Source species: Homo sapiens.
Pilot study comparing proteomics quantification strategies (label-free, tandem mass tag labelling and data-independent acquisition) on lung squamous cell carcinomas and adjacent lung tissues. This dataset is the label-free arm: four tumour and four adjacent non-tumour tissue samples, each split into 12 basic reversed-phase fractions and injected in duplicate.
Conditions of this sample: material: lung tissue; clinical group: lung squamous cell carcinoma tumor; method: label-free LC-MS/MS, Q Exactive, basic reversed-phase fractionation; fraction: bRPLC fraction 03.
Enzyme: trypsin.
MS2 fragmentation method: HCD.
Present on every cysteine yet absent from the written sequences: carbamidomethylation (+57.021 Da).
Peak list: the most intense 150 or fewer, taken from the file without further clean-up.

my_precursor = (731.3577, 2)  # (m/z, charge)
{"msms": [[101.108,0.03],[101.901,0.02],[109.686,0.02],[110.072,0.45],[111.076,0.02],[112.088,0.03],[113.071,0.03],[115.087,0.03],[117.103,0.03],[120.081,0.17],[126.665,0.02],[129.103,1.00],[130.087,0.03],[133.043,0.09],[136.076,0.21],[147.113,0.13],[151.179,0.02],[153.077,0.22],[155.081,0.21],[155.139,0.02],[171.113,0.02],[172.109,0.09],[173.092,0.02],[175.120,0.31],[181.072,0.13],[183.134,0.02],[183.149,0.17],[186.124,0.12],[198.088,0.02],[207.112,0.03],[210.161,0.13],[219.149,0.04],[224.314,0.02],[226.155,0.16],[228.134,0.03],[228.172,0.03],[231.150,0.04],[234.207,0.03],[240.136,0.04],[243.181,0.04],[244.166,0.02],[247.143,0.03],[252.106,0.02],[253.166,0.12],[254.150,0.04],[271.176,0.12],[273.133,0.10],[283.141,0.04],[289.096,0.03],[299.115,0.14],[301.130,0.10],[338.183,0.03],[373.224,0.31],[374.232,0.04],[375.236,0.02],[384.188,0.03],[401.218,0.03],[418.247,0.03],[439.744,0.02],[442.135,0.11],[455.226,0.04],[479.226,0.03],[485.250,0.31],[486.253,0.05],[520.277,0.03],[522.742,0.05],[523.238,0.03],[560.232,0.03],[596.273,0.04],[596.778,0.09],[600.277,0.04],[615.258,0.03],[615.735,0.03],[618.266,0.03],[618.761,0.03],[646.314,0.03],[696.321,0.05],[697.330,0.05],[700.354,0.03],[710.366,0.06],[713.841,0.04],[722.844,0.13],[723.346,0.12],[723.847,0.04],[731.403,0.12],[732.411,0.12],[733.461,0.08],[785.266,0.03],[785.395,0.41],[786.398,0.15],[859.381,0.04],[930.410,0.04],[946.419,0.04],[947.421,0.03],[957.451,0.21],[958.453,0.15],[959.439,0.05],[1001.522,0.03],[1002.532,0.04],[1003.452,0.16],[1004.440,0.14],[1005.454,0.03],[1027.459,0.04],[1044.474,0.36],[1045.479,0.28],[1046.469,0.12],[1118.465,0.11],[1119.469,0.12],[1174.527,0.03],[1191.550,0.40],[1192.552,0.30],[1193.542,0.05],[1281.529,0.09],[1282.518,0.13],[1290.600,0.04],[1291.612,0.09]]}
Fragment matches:
* 175.120 = y1
* 338.183 = y2
* 485.250 = y3
* 600.277 = y4
* 785.395 = y6
* 957.451 = y8
* 479.226 = y8++
* 1044.474 = y9
* 522.742 = y9++
* 1191.550 = y10
* 596.273 = y10++
* 1290.600 = y11
* 172.109 = b1
* 271.176 = b2
* 418.247 = b3
* 710.366 = y5-H2O
* 1027.459 = y9-NH3
* 1174.527 = y10-NH3
* 253.166 = b2-H2O
* 254.150 = b2-NH3
* 401.218 = b3-NH3
* 243.181 = a2
* 722.844 = precursor-NH3++
* 101.108 = Imm-K
* 112.088 = Imm-R-NH3
* 120.081 = Imm-F
* 136.076 = Imm-Y
* 486.253 = y3 isotope
* 723.346 = precursor-NH3++ isotope
* 723.847 = precursor-NH3++ 2nd isotope
* 786.398 = y6 isotope
* 958.453 = y8 isotope
* 1045.479 = y9 isotope
* 1192.552 = y10 isotope
Suggested sequence: (+43.01)-KVFSGDGKDFYR - near certain
Modifications: carbamylation on the N-terminus
Precursor error: -2.7 ppm
Bonds covered: 9 of 11
Protein match: Complement component C7 (C7, P10643)
Residues: 167-178
Measured neutral mass: 1460.701 Da